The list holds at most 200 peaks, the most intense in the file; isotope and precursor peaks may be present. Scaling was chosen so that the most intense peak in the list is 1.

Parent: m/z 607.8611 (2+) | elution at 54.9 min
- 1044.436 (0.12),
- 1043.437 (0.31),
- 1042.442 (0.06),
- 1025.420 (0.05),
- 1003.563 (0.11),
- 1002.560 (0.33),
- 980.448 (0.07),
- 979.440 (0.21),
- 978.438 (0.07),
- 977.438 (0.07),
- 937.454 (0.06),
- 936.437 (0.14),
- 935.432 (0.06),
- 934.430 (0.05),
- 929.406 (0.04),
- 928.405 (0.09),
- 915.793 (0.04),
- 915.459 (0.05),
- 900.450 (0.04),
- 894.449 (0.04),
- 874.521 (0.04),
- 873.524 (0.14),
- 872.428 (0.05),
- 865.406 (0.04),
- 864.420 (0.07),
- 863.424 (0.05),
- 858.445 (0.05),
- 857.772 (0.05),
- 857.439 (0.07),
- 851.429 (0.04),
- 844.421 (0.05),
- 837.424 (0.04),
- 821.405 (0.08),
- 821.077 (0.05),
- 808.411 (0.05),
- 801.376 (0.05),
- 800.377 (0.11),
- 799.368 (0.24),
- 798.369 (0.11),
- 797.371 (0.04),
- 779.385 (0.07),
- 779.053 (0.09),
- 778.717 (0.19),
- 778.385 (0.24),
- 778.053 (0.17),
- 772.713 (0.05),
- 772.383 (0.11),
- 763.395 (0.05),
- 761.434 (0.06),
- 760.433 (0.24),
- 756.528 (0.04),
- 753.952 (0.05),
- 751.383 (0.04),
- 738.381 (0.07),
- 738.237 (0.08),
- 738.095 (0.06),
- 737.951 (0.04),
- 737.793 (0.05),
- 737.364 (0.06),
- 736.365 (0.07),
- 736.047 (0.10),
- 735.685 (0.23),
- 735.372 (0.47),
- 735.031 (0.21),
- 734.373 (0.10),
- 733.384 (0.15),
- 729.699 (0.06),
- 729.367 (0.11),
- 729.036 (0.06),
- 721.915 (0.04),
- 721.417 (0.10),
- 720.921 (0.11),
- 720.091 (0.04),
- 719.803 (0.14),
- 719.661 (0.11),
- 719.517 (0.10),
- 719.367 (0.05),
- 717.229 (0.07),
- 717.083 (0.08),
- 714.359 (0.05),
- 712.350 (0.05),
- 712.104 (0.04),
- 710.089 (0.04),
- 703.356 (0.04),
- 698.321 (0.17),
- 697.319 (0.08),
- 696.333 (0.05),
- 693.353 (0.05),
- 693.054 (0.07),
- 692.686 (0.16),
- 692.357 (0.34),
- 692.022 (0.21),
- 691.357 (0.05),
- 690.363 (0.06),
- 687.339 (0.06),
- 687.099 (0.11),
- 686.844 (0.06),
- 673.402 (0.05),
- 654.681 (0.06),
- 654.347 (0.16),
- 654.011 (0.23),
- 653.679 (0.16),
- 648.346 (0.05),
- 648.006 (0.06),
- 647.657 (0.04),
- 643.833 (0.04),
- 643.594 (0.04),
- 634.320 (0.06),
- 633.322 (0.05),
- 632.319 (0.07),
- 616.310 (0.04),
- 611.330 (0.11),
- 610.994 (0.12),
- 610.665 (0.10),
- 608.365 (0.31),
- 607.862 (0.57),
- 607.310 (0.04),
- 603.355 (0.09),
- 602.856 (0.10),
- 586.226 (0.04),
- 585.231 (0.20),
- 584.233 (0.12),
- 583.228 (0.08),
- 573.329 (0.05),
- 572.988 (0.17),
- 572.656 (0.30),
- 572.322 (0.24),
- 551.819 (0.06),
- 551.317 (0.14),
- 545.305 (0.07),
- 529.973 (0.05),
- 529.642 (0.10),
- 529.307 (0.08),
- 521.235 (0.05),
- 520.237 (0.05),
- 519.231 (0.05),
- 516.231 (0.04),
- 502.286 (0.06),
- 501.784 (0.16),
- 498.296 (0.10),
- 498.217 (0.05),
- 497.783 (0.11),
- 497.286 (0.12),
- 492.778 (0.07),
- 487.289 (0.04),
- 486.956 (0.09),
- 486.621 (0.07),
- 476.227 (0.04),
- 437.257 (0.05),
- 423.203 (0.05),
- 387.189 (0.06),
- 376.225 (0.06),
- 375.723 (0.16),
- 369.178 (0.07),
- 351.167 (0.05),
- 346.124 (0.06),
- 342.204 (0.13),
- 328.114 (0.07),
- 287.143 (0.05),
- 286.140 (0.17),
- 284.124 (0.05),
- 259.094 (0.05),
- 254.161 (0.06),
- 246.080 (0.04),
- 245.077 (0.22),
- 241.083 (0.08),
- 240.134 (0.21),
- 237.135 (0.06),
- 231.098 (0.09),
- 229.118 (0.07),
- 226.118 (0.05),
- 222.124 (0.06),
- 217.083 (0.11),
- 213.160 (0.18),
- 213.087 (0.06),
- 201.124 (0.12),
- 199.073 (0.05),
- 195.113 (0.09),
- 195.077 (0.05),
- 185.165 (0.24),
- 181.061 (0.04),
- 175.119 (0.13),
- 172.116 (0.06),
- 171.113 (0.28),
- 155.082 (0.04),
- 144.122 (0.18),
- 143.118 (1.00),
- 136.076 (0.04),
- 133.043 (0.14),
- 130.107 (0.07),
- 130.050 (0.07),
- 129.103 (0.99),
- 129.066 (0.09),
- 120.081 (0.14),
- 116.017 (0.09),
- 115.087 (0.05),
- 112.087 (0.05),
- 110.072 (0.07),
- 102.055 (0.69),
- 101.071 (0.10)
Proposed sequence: IVELSKEQIR
Assignment confidence: tentative, 45%
Not ruled out: IVEISKEQIR, tentative, 45%
The I/L forms fit the peaks equally well.
Measured neutral mass: 1213.708 Da
Marked peaks for the leading candidate: 175.119: y1 | 545.305: y4 | 673.402: y5 | 760.433: y6 | 873.524: y7 | 1002.560: y8 | 501.784: y8 2+ | 551.317: y9 2+ | 213.160: b2 | 342.204: b3 | 492.778: y8-H2O 2+ | 185.165: a2 | 607.862: p 2+ | 101.071: Q immonium | 102.055: E immonium | 112.087: R-NH3 immonium | 502.286: y8 2+ M+1 | 551.819: y9 2+ M+1 | 608.365: p 2+ M+1 | 761.434: y6 M+1 | 874.521: y7 M+1 | 1003.563: y8 M+1

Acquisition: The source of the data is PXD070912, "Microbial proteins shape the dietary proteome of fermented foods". Conditions of this sample: material: tempeh; extract: SDS lysate, S-Trap tryptic peptides. The protease used was trypsin. MS/MS on Orbitrap Exploris 480, fragmentation by HCD.